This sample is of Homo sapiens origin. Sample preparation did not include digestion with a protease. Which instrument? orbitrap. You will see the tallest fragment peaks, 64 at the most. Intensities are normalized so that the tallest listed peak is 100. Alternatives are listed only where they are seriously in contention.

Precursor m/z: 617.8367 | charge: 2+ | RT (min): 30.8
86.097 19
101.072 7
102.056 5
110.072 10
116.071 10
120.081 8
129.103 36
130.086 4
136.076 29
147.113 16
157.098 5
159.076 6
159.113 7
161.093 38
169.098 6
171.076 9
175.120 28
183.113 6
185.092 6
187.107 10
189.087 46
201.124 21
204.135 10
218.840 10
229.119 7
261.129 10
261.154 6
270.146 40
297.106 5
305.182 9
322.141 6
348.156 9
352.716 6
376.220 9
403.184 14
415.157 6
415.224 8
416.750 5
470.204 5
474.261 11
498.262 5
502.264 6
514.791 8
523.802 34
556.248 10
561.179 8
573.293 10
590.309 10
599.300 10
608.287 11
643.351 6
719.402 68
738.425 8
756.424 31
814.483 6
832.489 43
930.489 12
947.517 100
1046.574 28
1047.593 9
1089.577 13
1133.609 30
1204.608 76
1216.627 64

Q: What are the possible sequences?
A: TSVDLTNKATGK 0.99

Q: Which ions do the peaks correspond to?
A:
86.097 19 imm L/I
101.072 7 unassigned
102.056 5 unassigned
110.072 10 unassigned
116.071 10 unassigned
120.081 8 unassigned
129.103 36 y_1-18
130.086 4 y_1-17
136.076 29 unassigned
147.113 16 y_1
157.098 5 unassigned
159.076 6 int TG
159.113 7 unassigned
161.093 38 a_2
169.098 6 unassigned
171.076 9 b_2-18
175.120 28 unassigned
183.113 6 unassigned
185.092 6 unassigned
187.107 10 y_2-17
189.087 46 b_2
201.124 21 int DL-28
204.135 10 y_2
218.840 10 unassigned
229.119 7 int DL
261.129 10 unassigned
261.154 6 unassigned
270.146 40 b_3-18
297.106 5 unassigned
305.182 9 y_3
322.141 6 unassigned
348.156 9 unassigned
352.716 6 unassigned
376.220 9 y_4
403.184 14 b_4
415.157 6 unassigned
415.224 8 unassigned
416.750 5 y_8^2+
470.204 5 unassigned
474.261 11 y_9^2+
498.262 5 unassigned
502.264 6 unassigned
514.791 8 y_10-18^2+
523.802 34 unassigned
556.248 10 unassigned
561.179 8 unassigned
573.293 10 unassigned
590.309 10 unassigned
599.300 10 b_6-18
608.287 11 unassigned
643.351 6 unassigned
719.402 68 y_7
738.425 8 unassigned
756.424 31 unassigned
814.483 6 y_8-18
832.489 43 y_8
930.489 12 b_9
947.517 100 y_9
1046.574 28 unassigned
1047.593 9 unassigned
1089.577 13 unassigned
1133.609 30 y_11
1204.608 76 unassigned
1216.627 64 unassigned